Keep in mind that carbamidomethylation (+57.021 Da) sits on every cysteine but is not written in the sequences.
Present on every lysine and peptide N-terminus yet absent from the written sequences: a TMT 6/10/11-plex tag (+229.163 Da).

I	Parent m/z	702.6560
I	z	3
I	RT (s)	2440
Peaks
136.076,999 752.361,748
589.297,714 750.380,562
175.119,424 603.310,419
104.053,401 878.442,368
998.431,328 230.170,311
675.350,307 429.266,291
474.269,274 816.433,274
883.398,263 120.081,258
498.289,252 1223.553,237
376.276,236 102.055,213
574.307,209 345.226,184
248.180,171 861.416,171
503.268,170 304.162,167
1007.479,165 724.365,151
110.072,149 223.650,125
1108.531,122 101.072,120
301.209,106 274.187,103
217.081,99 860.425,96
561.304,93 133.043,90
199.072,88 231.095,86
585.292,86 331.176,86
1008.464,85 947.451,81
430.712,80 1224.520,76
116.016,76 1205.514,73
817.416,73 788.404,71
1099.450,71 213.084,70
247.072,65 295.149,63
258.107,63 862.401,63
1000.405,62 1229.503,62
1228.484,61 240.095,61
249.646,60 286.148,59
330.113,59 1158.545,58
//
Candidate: AQCYMDTEQFEEAVR, probability 0.99
Error: +3.1 ppm; Explained intensity: 71%; Cleavages seen: 14 of 14; Protein match: DnaJ homolog subfamily C member 7 (Dnajc7, A0A0G2K435); Residues: 420-434; Stretches of unproven order: none
Fragment annotation:
- 101.07: imm(Q)
- 102.06: imm(E)
- 104.05: imm(M)
- 120.08: imm(F)
- 133.04: imm(C(cam))
- 136.08: imm(Y)
- 175.12: y1
- 199.07: DT-H2O internal
- 217.08: DT internal
- 230.17: cleaved tag
- 258.11: EQ internal
- 274.19: y2
- 301.21: b1
- 345.23: y3
- 429.27: b2
- 430.71: y7-H2O 2+
- 474.27: y4
- 561.30: a3
- 585.29: y5-H2O
- 589.30: b3
- 603.31: y5
- 724.37: a4
- 750.38: y6
- 752.36: b4
- 860.43: y7-H2O
- 861.42: y7-NH3
- 878.44: y7
- 883.40: b5
- 998.43: b6
- 1007.48: y8
- 1108.53: y9
- 1223.55: y10

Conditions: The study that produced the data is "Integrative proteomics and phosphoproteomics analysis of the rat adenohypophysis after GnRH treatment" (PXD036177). The analysed material came from Rattus norvegicus. Proteins were digested with trypsin. The mass spectrometer used was Q Exactive HF, with HCD as the fragmentation method.